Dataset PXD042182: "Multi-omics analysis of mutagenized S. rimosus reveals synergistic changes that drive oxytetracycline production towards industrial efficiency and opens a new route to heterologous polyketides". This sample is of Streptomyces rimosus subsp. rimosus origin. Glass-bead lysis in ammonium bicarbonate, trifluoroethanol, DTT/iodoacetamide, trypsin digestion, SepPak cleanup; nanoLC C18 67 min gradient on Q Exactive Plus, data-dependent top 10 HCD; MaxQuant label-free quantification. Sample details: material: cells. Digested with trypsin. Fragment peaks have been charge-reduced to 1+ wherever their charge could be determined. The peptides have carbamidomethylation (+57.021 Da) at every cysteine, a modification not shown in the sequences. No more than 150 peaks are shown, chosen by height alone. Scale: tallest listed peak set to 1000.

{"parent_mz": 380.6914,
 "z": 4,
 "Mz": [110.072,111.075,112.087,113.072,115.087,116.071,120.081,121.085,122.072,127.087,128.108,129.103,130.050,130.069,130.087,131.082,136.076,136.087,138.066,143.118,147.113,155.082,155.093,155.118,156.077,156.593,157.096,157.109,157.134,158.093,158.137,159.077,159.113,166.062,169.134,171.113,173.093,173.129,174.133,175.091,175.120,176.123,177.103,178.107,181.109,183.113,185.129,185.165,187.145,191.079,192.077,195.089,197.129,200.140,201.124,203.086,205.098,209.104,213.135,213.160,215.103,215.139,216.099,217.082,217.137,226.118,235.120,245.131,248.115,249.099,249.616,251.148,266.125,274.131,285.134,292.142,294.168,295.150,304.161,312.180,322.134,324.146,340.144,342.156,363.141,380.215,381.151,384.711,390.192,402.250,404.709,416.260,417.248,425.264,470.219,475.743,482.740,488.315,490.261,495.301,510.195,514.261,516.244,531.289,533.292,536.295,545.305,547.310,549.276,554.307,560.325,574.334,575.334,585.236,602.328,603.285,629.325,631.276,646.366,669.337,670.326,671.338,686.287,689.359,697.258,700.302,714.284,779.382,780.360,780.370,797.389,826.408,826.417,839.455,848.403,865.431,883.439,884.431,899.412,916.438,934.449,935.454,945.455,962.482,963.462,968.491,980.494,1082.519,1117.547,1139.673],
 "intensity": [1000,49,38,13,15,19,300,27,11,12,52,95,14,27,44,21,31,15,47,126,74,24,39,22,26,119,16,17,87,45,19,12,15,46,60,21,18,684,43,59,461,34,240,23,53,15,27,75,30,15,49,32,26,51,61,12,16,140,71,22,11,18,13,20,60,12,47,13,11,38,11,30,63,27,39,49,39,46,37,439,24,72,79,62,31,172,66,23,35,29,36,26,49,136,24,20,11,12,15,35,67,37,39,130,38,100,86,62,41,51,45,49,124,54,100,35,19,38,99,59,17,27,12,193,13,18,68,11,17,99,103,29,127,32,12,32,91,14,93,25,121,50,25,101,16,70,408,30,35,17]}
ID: SLMAHPGHSANLER (99%)
Chemical formula: C63H102N22O20S
Protein: Decarbamoylnovobiocin carbamoyltransferase (novN, A0ABY3YVV6)
Protein positions: 400-413
Observed mass: 1518.736 Da
Assignments: imm. H 110.072, imm. H isotope 111.075, imm. R-NH3 112.087, int(PG-CO) 127.087, int(SA-CO) 131.082, int(PG) 155.082, y1-H2O 157.109, y1-NH3 158.093, int(SA) 159.077, a2 173.129, a2 isotope 174.133, int(MA-CO) 175.091, y1 175.120, y1 isotope 176.123, int(AH-CO) 181.109, b2-H2O 183.113, int(GH) 195.089, b2 201.124, int(MA) 203.086, int(AH) 209.104, int(LM-CO) 217.137, int(HP) 235.120, int(LM) 245.131, int(HPG) 292.142, y8^3 295.150, y2 304.161, int(MAH) 340.144, y7-H2O^2 404.709, y3 417.248, y4-NH3 514.261, y4 531.289, y5 602.328, y6 689.359, y7 826.417, y8-H2O 865.431, y8 883.439, y9-H2O 962.482, y9-NH3 963.462, y9 980.494, y10 1117.547